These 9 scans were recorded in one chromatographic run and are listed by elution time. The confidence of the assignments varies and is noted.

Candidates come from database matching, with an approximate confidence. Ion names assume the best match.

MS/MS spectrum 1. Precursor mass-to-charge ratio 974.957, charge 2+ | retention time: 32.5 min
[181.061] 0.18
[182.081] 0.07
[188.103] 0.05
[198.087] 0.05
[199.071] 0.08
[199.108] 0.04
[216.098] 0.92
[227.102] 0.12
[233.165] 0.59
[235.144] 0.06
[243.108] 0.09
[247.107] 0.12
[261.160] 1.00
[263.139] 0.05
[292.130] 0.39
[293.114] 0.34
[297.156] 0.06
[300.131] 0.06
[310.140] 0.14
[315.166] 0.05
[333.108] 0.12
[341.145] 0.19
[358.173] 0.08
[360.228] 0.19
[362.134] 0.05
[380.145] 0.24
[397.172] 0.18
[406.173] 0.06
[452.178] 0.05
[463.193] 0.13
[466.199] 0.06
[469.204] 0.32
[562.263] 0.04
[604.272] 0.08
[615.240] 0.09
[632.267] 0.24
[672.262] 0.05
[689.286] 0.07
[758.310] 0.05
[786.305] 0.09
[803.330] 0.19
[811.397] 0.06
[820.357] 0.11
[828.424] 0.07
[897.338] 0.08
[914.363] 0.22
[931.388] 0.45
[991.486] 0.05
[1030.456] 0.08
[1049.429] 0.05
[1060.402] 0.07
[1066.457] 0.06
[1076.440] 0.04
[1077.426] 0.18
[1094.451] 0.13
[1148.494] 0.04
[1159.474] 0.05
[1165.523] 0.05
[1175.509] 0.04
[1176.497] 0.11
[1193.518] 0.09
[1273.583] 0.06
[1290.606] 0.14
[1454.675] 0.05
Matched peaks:
182.08 y1 +Y
310.14 y2 +Q
397.17 y3 +S
261.16 b2 +LF
360.23 b3 +V
828.42 b7
991.49 b8 +Y
1290.61 b11 +GNQ
292.13 y2-H2O
293.11 y2-NH3
380.15 y3-NH3
811.40 b7-NH3
1273.58 b11-NH3
233.17 a2
297.16 int. VSQ-H2O
300.13 int. GNQ
315.17 int. VSQ
341.15 int. PEN
406.17 int. NQY
463.19 int. NQYG
469.20 int. PENQ
632.27 int. PENQY
689.29 int. PENQYG
ID: LFVPENQYGNQYVSQY
Conf.: 0.99
Alternative assignments: none close
Modified residues: none | Formula: C90H125N21O28 | Matched intensity: 50% | Cleavages seen: 8 of 15 | Source protein: Chorion protein S19 (Cp19, P07186) | Location: 150-165 | Organism: Drosophila melanogaster | Neutral mass: 1947.899 Da | Peptide ends: one end was not made by the enzyme | Order taken from the database: L1-F2, P4-Q7, G9-Q11, Y12-V13

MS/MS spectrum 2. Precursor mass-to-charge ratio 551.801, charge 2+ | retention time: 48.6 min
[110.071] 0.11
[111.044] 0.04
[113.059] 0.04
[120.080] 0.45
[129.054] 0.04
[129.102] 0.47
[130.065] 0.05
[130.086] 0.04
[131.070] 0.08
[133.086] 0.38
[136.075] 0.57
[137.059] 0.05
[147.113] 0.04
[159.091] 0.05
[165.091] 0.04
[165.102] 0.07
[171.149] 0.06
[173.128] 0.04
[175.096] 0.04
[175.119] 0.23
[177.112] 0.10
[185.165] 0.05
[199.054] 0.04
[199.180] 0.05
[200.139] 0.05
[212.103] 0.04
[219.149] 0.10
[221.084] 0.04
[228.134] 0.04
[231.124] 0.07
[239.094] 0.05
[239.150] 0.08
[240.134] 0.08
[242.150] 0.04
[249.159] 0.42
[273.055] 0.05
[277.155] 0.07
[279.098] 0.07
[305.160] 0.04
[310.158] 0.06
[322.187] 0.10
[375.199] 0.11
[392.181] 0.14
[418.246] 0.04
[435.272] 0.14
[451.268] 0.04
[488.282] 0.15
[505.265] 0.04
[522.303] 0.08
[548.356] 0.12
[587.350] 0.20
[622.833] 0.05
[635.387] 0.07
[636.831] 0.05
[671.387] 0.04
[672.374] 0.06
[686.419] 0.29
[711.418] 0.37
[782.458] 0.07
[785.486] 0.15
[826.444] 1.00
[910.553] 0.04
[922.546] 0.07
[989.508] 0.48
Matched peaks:
175.12 y1 +R
322.19 y2 +F
435.27 y3 +L
548.36 y4 +I
711.42 y5 +Y
826.44 y6 +D
989.51 y7 +Y
277.16 b2 +IY
392.18 b3 +D
305.16 y2-NH3
418.25 y3-NH3
249.16 a2
279.10 int. YD
505.27 int. DYIL
120.08 imm. F
136.08 imm. Y
ID: IYDYILFR
Conf.: 0.99
Alternative assignments: none close
Modified residues: none | Formula: C55H79N11O13 | Matched intensity: 51% | Cleavages seen: 7 of 7 | Source protein: Trailer hitch, isoform H (tral, M9PF20) | Location: 61-68 | Organism: Drosophila melanogaster | Neutral mass: 1101.587 Da | Peptide ends: one end was not made by the enzyme | Order taken from the database: none

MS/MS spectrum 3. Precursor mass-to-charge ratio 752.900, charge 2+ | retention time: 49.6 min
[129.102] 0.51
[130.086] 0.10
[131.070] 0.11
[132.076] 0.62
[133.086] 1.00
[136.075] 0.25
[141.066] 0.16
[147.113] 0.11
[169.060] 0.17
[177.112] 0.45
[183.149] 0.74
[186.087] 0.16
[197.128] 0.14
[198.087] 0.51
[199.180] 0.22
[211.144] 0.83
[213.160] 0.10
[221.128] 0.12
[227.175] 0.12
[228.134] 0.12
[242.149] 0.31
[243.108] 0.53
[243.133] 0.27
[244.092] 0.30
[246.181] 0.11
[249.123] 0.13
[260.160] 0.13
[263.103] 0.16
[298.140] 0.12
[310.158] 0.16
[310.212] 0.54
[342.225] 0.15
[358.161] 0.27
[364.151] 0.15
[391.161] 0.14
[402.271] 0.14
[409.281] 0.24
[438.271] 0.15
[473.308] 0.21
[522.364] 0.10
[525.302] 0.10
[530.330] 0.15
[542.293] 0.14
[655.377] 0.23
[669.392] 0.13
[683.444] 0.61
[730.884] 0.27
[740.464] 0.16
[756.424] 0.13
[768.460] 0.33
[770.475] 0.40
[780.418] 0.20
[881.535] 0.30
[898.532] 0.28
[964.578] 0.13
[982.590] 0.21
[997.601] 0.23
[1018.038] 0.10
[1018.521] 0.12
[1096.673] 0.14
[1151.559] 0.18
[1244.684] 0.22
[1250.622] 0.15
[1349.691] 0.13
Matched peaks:
147.11 y1 +K
246.18 y2 +V
402.27 y4 +GV
473.31 y5 +A
683.44 y7 +PL
342.23 y7++
770.48 y8 +S
898.53 y9 +Q
997.60 y10 +V
1096.67 y11 +V
129.10 y1-H2O
130.09 y1-NH3
ID: MEM[Oxidation]VVQSPLAGVVK as its M+1 isotope
Conf.: 0.75
Alternative assignments: M[Oxidation]EMVVQSPLAGVVK as its M+1 isotope - 0.20
Neutral mass: 1503.785 Da (M+1 peak)

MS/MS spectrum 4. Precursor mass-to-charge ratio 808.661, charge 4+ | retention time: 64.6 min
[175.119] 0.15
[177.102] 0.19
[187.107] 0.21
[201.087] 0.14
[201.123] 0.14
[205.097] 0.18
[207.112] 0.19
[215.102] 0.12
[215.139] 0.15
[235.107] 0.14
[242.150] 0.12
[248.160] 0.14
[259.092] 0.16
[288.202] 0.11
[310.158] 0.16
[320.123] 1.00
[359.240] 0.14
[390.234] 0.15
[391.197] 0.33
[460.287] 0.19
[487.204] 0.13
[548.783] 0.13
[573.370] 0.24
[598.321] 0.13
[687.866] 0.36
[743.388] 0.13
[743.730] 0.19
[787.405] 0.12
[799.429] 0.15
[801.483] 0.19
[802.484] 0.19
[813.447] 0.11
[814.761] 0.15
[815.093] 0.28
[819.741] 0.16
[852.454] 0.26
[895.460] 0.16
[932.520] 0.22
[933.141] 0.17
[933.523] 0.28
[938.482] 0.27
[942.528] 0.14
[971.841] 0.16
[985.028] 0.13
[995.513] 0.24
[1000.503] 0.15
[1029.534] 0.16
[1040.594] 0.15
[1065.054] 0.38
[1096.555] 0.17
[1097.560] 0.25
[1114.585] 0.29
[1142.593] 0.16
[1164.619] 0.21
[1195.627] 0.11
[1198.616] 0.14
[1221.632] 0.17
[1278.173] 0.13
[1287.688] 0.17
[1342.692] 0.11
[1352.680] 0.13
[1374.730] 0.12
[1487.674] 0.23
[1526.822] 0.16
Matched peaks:
248.16 y2 +TK
390.23 y4 +AA
995.51 y9
1096.56 y10 +T
548.78 y10++
1195.63 y11 +V
598.32 y11++
1342.69 y12 +F
1526.82 y14 +LA
813.45 y15++ +V
985.03 y18++ +SK[Carbamidomethyl]A
1065.05 y19++ +C[Carbamidomethyl]
1114.59 y20++ +V
743.39 y20+++
1221.63 y22++ +DV
814.76 y22+++
1278.17 y23++ +I
852.45 y23+++
895.46 y24+++ +E
938.48 y25+++ +E
205.10 b2 +FG
320.12 b3 +D
187.11 y4-NH3++
932.52 y17-H2O++
177.10 a2
201.12 int. VT
215.10 int. DV
259.09 int. EE
487.20 int. EEID
815.09 y22+++ M+1
ID: FGDVEEIDVVC[Carbamidomethyl]SK[Carbamidomethyl]AVLAFVTFKQSDAATK
Conf.: 0.70
Alternative assignments: something unlisted - 0.30
Neutral mass: 3230.615 Da

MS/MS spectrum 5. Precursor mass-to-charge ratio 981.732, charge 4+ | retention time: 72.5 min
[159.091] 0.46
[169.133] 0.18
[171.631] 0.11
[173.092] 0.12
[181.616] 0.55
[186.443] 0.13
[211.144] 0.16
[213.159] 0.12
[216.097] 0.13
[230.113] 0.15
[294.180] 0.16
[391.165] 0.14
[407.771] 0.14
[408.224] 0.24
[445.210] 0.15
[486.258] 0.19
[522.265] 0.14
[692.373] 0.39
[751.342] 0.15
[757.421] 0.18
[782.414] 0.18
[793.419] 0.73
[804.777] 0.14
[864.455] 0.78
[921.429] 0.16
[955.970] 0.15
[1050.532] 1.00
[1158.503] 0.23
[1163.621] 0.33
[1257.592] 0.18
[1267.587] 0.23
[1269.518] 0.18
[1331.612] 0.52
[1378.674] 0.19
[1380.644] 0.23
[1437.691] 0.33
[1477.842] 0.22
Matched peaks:
294.18 y2 +FK
408.22 y3 +N
522.27 y4 +N
692.37 y6 +GL
793.42 y7 +T
864.46 y8 +A
1050.53 y9 +W
1163.62 y10 +I
757.42 b7
1380.64 b23++
1257.59 y21-NH3++
173.09 int. AT
213.16 int. VI
216.10 int. TN
230.11 int. QT
445.21 int. PFEA
159.09 imm. W
ID: AKPFEAIWATNYC[Carbamidomethyl]TFMRESQTQVIWATGLNNFK as its M+1 isotope
Conf.: 0.85
Alternative assignments: something unlisted - 0.15
Modified residues: carbamidomethylation on C13 | Formula: C179H264N46O50S2 | Matched intensity: 56% | Cleavages seen: 9 of 32 | Source protein: Regulator of chromosome condensation (Rcc1, P25171) | Location: 240-272 | Organism: Drosophila melanogaster | Neutral mass: 3922.899 Da (M+1 peak) | Order taken from the database: A1-I7, W8-V23, G28-L29, F32-K33

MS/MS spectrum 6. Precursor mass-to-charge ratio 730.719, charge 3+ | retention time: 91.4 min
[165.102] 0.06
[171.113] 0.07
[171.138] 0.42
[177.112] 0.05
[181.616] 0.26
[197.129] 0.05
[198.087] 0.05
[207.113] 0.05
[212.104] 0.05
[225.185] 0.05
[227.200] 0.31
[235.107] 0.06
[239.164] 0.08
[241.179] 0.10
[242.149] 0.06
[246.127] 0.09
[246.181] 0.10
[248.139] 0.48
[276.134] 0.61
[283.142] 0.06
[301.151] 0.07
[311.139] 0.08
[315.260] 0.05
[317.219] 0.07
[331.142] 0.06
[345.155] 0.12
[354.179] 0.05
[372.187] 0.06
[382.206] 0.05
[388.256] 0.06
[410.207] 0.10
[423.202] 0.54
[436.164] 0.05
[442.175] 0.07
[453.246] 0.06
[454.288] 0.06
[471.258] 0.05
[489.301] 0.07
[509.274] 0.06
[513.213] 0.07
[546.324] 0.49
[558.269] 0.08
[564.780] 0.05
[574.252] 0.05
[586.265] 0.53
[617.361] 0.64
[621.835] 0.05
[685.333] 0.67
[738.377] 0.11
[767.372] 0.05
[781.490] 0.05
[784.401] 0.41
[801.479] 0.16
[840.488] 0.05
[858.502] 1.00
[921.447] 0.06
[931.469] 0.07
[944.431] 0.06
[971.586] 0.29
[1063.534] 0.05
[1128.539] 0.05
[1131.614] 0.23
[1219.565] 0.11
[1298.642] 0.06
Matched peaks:
246.18 y2 +VK
317.22 y3 +A
388.26 y4 +A
489.30 y5 +T
546.32 y6 +G
617.36 y7 +A
801.48 y9 +AI
858.50 y10 +G
971.59 y11 +L
1131.61 y12 +C[Carbamidomethyl]
276.13 b2 +[Carbamidomethyl]-AF
423.20 b3 +F
586.27 b4 +Y
685.33 b5 +V
784.40 b6 +V
931.47 b7 +F
1219.57 b9 +QC[Carbamidomethyl]
840.49 y10-H2O
248.14 a2
558.27 a4
171.11 int. LG
242.15 int. LGA
283.14 int. FY-CO
301.15 int. AGTA
311.14 int. FY
331.14 int. C[Carbamidomethyl]LG
410.21 int. FYV
436.16 int. FQC[Carbamidomethyl]
509.27 int. FYVV
ID: [Carbamidomethyl]-AFFYVVFQC[Carbamidomethyl]LGAIAGTAAVK
Conf.: 0.75
Alternative assignments: something unlisted - 0.25
Neutral mass: 2189.135 Da

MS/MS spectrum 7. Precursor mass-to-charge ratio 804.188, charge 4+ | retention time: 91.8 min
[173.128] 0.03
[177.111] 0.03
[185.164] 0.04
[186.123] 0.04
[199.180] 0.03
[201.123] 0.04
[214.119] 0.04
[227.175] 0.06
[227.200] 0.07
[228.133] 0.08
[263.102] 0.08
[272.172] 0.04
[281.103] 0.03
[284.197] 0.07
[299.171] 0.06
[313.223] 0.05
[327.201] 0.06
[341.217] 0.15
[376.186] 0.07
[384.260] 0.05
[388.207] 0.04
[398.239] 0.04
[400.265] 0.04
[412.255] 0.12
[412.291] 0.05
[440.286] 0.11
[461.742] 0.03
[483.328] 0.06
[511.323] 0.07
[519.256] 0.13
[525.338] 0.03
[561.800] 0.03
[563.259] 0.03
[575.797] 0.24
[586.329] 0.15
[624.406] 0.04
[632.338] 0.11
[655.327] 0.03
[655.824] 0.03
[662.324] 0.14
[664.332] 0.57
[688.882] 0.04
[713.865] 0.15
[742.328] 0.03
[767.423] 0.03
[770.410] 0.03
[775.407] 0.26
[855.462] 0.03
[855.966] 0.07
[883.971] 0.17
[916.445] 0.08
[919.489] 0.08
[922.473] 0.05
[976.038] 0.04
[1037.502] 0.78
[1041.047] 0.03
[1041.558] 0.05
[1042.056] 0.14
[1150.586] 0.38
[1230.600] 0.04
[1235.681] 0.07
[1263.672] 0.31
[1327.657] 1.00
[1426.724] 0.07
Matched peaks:
272.17 y2 +PR
400.27 y3 +K
586.33 y5 +GE
916.45 y8 +SQD
1230.60 y12
1327.66 y13 +P
664.33 y13++
1426.72 y14 +V
713.87 y14++
770.41 y15++ +L
855.46 y17++ +GL
883.97 y18++ +G
919.49 y19++ +A
976.04 y20++ +I
563.26 b4
662.32 b5 +V
775.41 b6 +L
388.21 b6++
922.47 b7 +F
461.74 b7++
1037.50 b8 +D
519.26 b8++
1150.59 b9 +I
575.80 b9++
1263.67 b10 +L
632.34 b10++
688.88 b11++ +I
655.33 y13-H2O++
655.82 y13-NH3++
1235.68 a10
173.13 int. SI-CO
199.18 int. IL-CO
201.12 int. SI
227.18 int. IL
228.13 int. GGL
263.10 int. FD
284.20 int. GLL
299.17 int. IAGG
341.22 int. GGLL
376.19 int. LFD
ID: [Carbamidomethyl]-RYGEVLFDILIAGGLLVPGGSISQDGEKPR
Conf.: 0.30
Alternative assignments: RYGE[Carbamidomethyl]VLFDILIAGGLLVPGGSISQDGEKPR - 0.15; something unlisted - 0.55
Neutral mass: 3212.723 Da

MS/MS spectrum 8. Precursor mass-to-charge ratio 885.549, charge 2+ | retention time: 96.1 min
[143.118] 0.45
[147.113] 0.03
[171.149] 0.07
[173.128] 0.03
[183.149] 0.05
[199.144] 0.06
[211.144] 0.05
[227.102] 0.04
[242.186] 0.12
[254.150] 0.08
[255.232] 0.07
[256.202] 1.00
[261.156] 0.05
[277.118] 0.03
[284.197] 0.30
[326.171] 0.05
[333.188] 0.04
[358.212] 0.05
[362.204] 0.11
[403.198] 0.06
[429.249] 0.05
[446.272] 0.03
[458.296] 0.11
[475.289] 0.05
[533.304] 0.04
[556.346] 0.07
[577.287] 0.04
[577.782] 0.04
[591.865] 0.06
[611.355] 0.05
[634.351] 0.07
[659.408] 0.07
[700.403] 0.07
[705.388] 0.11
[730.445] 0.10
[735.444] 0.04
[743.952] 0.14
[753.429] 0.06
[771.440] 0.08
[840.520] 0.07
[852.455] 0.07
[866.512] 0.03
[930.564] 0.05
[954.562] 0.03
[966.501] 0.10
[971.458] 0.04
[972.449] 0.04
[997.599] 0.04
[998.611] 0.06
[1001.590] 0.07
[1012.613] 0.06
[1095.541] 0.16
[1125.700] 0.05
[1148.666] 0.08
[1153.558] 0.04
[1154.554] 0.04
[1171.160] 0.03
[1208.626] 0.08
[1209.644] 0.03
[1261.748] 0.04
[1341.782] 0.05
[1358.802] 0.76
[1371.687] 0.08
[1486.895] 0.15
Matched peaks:
147.11 y1 +K
261.16 y2 +N
362.20 y3 +T
475.29 y4 +I
659.41 y6 +AL
730.45 y7 +A
930.56 y9 +SI
1001.59 y10 +A
1148.67 y11 +F
1261.75 y12 +L
1358.80 y13 +P
1486.90 y14 +K
743.95 y14++
284.20 b2 +[Carbamidomethyl]-IL
556.35 b10++
591.87 b11++ +A
1341.78 y13-NH3
735.44 y14-NH3++
143.12 a1
256.20 a2
183.15 int. PL-CO
211.14 int. PL
242.19 int. LK
358.21 int. PLF
429.25 int. PLFA
ID: [Carbamidomethyl]-ILKPLFASIAALITNK
Conf.: 0.70
Alternative assignments: something unlisted - 0.30
Neutral mass: 1769.083 Da

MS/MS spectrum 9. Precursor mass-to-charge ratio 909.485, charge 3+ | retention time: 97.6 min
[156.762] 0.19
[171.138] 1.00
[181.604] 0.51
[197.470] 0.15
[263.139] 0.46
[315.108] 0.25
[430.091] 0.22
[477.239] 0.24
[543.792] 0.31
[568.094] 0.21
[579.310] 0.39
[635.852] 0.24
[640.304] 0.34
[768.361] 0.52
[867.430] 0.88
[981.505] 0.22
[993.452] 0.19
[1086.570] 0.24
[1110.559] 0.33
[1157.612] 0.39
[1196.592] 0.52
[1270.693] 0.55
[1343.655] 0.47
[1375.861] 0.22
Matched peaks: no ion series assigned
ID: unassigned
Neutral mass: 2725.433 Da

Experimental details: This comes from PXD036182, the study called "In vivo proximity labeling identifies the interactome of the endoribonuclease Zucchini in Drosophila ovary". Source species: Drosophila melanogaster. TurboID proximity labeling in Drosophila ovaries was used to map the proximal proteome of the piRNA biogenesis endoribonuclease Zucchini (Zuc). Biotinylated peptides from ovaries expressing Zuc-TurboID were compared with a control TurboID construct, here a nuclear export signal (NES) TurboID. Experimental condition: material: ovary; extract: streptavidin-enriched biotinylated peptides. Protease for the digest: trypsin. MS/MS on Orbitrap Eclipse, fragmentation by HCD.